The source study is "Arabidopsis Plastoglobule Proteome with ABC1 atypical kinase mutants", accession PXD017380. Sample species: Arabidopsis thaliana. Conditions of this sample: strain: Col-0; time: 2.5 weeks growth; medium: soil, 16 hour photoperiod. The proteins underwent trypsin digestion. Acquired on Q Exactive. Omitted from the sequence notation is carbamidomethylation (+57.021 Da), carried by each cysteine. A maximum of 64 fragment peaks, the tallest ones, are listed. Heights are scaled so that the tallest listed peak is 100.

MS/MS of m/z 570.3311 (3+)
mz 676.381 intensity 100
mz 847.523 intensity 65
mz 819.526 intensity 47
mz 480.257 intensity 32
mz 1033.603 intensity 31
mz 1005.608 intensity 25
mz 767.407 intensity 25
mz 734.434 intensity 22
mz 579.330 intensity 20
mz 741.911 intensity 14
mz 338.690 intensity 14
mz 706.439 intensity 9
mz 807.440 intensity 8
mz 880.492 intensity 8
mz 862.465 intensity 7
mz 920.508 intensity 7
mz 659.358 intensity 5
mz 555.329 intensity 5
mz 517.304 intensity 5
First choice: IIFRGFIWPVAAYR (confidence 90%)
Modified residues: none; Chemical formula: C86H125N21O16; Calculated monoisotopic mass: 1707.9613 Da; Explained intensity: 88%; Backbone bonds with an ion: 6 of 13
Annotated peaks:
ion	m/z
y6 2+	338.690
y4	480.257
b8 2+	517.304
y5	579.330
y6-NH3	659.358
y6	676.381
a6	706.439
b6	734.434
y12 2+	741.911
a7	819.526
b7	847.523
y7	862.465
a8	1005.608
b8	1033.603